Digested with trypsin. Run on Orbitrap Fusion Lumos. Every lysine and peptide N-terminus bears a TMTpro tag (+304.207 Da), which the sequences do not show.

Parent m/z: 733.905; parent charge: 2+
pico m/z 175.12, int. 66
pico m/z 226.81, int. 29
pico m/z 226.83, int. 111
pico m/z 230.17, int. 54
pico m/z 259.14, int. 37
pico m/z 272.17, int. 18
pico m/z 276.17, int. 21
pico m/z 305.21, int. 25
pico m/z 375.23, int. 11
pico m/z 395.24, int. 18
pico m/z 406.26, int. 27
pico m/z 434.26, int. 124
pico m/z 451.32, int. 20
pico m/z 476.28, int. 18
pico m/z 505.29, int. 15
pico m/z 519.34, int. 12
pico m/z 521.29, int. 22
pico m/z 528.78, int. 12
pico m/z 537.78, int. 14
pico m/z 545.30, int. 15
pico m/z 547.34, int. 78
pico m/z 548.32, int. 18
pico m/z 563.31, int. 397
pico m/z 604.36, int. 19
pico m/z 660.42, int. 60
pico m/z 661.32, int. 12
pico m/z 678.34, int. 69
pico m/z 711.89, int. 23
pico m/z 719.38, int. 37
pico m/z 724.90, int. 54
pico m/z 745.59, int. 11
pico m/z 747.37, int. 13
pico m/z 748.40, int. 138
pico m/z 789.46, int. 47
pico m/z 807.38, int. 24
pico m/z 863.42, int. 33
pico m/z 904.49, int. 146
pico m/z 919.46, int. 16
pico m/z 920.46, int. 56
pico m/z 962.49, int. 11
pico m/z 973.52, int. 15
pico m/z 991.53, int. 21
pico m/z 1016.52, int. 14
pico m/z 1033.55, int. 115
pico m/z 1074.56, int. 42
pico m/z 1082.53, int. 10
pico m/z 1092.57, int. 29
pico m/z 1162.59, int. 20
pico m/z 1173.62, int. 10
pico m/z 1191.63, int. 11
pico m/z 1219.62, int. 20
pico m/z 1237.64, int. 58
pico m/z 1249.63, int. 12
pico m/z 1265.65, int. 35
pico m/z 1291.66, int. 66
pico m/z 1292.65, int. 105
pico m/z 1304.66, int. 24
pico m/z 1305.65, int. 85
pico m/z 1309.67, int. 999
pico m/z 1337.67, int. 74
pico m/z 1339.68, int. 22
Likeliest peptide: EILQ[Deamidated]DSTVTR
How sure: 99%
Chemical formula: C56[13C]7H108N14[15N]2O23
Matched intensity: 42%
Backbone bonds with an ion: 9 of 9
Observed mass: 1465.795 Da
Labelled peaks:
y1 175.12
y2 276.17
y3 375.23
y4 476.28
y5 563.31
y6 678.34
y7 807.38
y8 920.46
y9 1033.55
b1 434.26
b2 547.34
b3 660.42
b4 789.46
b5 904.49
b6 991.53
b7 1092.57
b8 1191.63
y2-NH3 259.14
y5-H2O 545.30
y6-NH3 661.32
y9-NH3 1016.52
b6-H2O 973.52
b7-H2O 1074.56
b8-H2O 1173.62
a1 406.26
a2 519.34
precursor-H2O++ 724.90
whole tag 305.21